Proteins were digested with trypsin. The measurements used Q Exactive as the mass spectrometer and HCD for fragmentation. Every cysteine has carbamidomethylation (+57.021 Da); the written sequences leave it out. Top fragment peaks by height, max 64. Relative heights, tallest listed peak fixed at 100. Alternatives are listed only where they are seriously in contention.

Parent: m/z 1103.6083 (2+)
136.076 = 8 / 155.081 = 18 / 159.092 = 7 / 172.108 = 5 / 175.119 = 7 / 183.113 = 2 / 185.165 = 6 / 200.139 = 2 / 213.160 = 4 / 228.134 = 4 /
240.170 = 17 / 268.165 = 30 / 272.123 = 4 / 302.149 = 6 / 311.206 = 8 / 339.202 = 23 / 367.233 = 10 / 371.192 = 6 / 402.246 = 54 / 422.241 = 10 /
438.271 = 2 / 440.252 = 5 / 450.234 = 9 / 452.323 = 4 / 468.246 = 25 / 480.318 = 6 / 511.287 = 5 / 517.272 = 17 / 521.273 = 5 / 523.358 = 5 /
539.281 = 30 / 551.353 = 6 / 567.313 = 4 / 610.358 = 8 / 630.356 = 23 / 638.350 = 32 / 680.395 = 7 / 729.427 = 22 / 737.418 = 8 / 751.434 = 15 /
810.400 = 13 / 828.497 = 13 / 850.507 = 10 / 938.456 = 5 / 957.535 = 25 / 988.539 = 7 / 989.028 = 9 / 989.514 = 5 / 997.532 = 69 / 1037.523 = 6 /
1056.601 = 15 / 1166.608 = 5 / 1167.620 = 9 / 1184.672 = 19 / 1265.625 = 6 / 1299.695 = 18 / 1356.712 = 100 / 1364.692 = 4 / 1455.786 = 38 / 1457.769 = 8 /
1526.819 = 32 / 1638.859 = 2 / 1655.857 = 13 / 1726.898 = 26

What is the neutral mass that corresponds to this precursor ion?
First m/z − 1.00728, then × 2: 2205.202 Da.

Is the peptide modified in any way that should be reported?
No, there is none to report.

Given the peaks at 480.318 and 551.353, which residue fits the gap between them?
Observed 71.035, residue mass 71.037, matched to alanine (A).

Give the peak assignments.
175.12: y1, 402.25: y4, 517.27: y5, 630.36: y6, 729.43: y7, 828.50: y8, 957.54: y9, 1056.60: y10, 1184.67: y11, 1299.70: y12, 1356.71: y13, 1455.79: y14, 1526.82: y15, 1655.86: y16, 1726.90: y17, 997.53: y20++, 213.16: b2, 367.23: b4, 480.32: b5, 551.35: b6, 680.40: b7, 751.43: b8, 850.51: b9, 989.03: y20-NH3++, 185.17: a2, 452.32: a5, 523.36: a6, 155.08: internal-PG, 200.14: internal-QV-CO, 228.13: internal-QV, 268.17: internal-LPG, 272.12: internal-AEA, 339.20: internal-PGIA, 371.19: internal-GIAE, 468.25: internal-PGIAE, 539.28: internal-PGIAEA

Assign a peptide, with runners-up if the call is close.
VLPGIAEAVGDQVEVVLDGGIR
Match confidence: 99%

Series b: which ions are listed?
b2, b4, b5, b6, b7, b8 and b9.

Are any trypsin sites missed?
The peptide contains none.

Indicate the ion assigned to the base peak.
Peak at m/z 1356.712, assigned y13: the last 13 residues (GDQVEVVLDGGIR), charge 1+.